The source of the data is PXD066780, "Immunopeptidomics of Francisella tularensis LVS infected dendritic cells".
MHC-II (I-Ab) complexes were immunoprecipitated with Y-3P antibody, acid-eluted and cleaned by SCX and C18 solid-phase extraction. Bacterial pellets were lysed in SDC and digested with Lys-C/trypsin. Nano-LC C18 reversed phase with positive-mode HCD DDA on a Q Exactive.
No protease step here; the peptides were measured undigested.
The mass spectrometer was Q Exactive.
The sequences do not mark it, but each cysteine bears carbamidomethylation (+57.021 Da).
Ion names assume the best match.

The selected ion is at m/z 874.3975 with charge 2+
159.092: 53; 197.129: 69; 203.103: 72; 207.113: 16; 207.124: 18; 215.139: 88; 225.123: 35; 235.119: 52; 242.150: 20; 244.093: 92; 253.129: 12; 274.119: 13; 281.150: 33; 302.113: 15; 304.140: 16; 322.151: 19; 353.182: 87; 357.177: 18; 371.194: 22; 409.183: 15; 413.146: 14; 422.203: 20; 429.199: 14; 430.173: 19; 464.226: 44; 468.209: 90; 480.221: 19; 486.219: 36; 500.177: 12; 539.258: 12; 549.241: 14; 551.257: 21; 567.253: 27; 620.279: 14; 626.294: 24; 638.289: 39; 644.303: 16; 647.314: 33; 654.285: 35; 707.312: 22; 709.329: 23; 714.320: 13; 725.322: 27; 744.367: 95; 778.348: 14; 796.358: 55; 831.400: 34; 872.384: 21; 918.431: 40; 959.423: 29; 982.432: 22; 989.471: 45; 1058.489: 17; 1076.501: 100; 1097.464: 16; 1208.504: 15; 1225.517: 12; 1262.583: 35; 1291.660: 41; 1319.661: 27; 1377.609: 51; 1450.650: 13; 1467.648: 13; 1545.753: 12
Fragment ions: 281.15 -> y(2)+ +YV, 647.31 -> y(6)+, 744.37 -> y(7)+ +P, 831.40 -> y(8)+ +S, 918.43 -> y(9)+ +S, 989.47 -> y(10)+ +A, 1076.50 -> y(11)+ +S, 1262.58 -> y(12)+ +W, 1377.61 -> y(13)+ +D, 371.19 -> b(3)+ +EIQ, 486.22 -> b(4)+ +D, 1467.65 -> b(14)+, 1058.49 -> y(11)-H2O+, 225.12 -> b(2)-H2O+, 353.18 -> b(3)-H2O+, 468.21 -> b(4)-H2O+, 654.29 -> b(5)-H2O+, 725.32 -> b(14)-H2O++, 215.14 -> a(2)+, 207.12 -> int. PH-CO, 235.12 -> int. PH, 242.15 -> int. IQ, 244.09 -> int. QD, 274.12 -> int. WS, 302.11 -> int. DW, 304.14 -> int. SPH-H2O, 322.15 -> int. SPH, 357.18 -> int. IQD, 409.18 -> int. SSPH, 430.17 -> int. QDW, 464.23 -> int. PHSAA, 159.09 -> immonium W
Call: EIQDWSASSPHSAAYV (high, 99%)
Formula: C77H110N20O27 | Bond coverage: 9 of 15 | Species: Mus musculus | Order not shown by the fragments: E1-Q3, H11-A14, Y15-V16